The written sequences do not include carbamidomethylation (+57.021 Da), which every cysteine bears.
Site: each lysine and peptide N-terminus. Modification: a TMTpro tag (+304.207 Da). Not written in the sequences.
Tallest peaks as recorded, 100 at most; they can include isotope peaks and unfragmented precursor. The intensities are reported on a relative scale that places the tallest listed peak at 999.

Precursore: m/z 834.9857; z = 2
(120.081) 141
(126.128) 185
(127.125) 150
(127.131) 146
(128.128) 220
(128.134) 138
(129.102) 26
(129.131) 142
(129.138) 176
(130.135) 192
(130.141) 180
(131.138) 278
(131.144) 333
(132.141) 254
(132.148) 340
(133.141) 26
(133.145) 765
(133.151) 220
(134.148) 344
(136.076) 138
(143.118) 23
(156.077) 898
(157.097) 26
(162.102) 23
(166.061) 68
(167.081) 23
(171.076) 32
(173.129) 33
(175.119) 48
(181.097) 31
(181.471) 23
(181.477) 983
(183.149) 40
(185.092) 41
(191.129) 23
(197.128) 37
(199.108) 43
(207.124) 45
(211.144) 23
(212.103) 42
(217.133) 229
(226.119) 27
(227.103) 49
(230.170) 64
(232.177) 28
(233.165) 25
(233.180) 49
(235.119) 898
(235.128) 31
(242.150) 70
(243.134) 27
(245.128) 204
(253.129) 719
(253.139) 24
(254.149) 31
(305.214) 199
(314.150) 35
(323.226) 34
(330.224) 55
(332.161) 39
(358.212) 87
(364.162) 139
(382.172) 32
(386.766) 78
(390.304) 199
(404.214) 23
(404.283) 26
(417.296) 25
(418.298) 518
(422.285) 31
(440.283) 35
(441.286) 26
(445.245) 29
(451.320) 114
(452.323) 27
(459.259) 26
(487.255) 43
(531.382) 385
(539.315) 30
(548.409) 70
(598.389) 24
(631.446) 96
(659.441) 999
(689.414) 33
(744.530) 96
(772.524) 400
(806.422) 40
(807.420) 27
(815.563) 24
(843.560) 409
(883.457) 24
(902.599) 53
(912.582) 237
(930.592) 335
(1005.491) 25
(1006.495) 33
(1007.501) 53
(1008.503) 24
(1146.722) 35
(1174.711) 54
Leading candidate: LLQIASPFLEPH - confident, 99%
Modified residues: only the fixed ones
Precursor error: -0.2 ppm
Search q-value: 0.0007
Organism: Mus musculus
Measured neutral mass: 1667.957 Da
Order taken from the database: P7-F8
Labelled peaks: y1 = 156.077, y2 = 253.129, y3 = 382.172, b1 = 418.298, b2 = 531.382, b3 = 659.441, b4 = 772.524, b5 = 843.560, b6 = 930.592, b8 = 1174.711, y2-H2O = 235.119, y3-H2O = 364.162, b6-H2O = 912.582, a1 = 390.304, a3 = 631.446, a4 = 744.530, a5 = 815.563, a6 = 902.599, a8 = 1146.722, internal-SP-CO = 157.097, internal-SP-H2O = 167.081, internal-SP = 185.092, internal-EP-CO = 199.108, internal-PF-CO = 217.133, internal-EP = 227.103, internal-LQ = 242.150, internal-LE = 243.134, internal-PF = 245.128, internal-SPF-H2O = 314.150, internal-SPF = 332.161, internal-PFL = 358.212, internal-SPFL = 445.245, internal-PFLE = 487.255, imm. F = 120.081, tag ion = 305.214, reporter = 126.128, reporter = 127.125, reporter = 127.131, reporter = 128.128, reporter = 128.134, reporter = 129.131, reporter = 129.138, reporter = 130.135, reporter = 130.141, reporter = 131.138, reporter = 131.144, reporter = 132.141, reporter = 132.148, reporter = 133.141, reporter = 133.145, reporter = 133.151, reporter = 134.148

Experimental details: Organisms in this study: Homo sapiens and Mus musculus. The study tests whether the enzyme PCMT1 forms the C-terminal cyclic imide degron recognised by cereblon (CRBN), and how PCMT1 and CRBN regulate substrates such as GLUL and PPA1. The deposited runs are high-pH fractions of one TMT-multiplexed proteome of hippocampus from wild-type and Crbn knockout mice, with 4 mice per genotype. Sample conditions: run type: fraction series; material: hippocampus; tmt channels: wild type and Crbn knockout mice (4 each); fraction: 10. Proteins were subjected to digestion with trypsin. Which instrument and fragmentation? Orbitrap Eclipse and HCD.